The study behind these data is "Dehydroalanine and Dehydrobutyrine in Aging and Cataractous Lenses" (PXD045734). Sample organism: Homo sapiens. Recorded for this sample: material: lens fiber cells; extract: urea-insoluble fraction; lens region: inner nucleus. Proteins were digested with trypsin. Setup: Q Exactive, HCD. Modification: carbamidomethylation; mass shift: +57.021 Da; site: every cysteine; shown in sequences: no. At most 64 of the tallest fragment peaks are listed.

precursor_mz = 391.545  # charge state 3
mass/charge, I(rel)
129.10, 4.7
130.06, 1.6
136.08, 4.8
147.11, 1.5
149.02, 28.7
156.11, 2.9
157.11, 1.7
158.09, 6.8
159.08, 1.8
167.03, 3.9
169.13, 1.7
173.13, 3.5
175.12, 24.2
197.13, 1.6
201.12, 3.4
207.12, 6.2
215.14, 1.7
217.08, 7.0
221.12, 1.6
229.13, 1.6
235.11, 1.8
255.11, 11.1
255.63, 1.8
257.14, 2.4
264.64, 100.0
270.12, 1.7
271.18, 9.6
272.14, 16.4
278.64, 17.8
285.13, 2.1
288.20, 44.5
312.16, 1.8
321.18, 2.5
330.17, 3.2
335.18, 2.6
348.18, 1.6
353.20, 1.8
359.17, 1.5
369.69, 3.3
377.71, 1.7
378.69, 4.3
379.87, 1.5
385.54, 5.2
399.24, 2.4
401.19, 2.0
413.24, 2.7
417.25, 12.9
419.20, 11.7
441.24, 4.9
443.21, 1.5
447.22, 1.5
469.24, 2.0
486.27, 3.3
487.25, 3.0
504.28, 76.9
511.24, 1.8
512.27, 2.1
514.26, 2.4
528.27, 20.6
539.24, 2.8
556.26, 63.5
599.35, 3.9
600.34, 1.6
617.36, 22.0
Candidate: DRFHLSEIR - secure
Formula: C51H81N17O15 | Calculated monoisotopic mass: 1171.6098 Da | Explained intensity: 68% | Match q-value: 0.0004 | From protein: Gamma-crystallin C (CRYGC, P07315) | Location: 114-122 | Peptide ends: one end was not made by the enzyme | Order taken from the database: none
Peak assignments:
157.11  y_1-18
158.09  y_1-17
173.13  int. LS-28
175.12  y_1
201.12  int. LS
217.08  int. SE
255.11  b_2-17
257.14  int. FH-28
270.12  b_4-17(2+)
271.18  y_2-17
272.14  b_2
278.64  b_4(2+)
285.13  int. FH
288.20  y_2
312.16  int. LSE-18
330.17  int. LSE
335.18  b_5(2+)
353.20  y_8(3+)
369.69  b_6-18(2+)
377.71  y_6(2+)
378.69  b_6(2+)
385.54  precursor-18(3+)
399.24  y_3-18
401.19  b_3-18
417.25  y_3
419.20  b_3
441.24  int. RFH
443.21  b_7(2+)
486.27  y_4-18
487.25  y_4-17
504.28  y_4
528.27  a_4
539.24  b_4-17
556.26  b_4
599.35  y_5-18
617.36  y_5